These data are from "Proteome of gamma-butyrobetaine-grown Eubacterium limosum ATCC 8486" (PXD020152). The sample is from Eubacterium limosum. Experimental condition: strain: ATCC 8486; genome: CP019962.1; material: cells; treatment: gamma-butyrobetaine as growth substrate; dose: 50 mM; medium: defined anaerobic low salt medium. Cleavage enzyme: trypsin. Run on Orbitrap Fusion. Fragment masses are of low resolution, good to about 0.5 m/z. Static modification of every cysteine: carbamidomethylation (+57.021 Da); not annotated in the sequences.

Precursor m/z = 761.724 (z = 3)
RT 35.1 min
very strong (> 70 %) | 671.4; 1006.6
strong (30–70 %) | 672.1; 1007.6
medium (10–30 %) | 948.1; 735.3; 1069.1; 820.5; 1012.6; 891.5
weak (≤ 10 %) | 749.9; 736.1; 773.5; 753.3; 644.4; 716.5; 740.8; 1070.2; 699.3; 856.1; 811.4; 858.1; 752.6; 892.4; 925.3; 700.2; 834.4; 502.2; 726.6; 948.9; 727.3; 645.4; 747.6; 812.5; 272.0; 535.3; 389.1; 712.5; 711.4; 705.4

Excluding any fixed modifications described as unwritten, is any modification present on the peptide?
No reportable modification.

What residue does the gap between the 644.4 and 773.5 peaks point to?
Here the gap is 129.1, a match for glutamate (E) with its residue mass of 129.0.

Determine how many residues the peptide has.
Number of residues: 22.

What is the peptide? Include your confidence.
DGVPSIMNPDDKAGLEAALELK - 99%

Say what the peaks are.
272.0 = b(3), 389.1 = y(3), 502.2 = y(4), 644.4 = y(6), 699.3 = b(14)(2+), 735.3 = y(14)(2+), 773.5 = y(7), 820.5 = b(16)(2+), 856.1 = b(17)(2+), 858.1 = y(16)(2+), 891.5 = b(18)(2+), 948.1 = b(19)(2+), 1006.6 = y(19)(2+), 1012.6 = b(20)(2+), 1069.1 = b(21)(2+)

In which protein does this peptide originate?
Electron transfer flavoprotein small subunit (B2M23_01175, A0AAC9W1U6), residues 28 to 49 (shared; other genes: 1).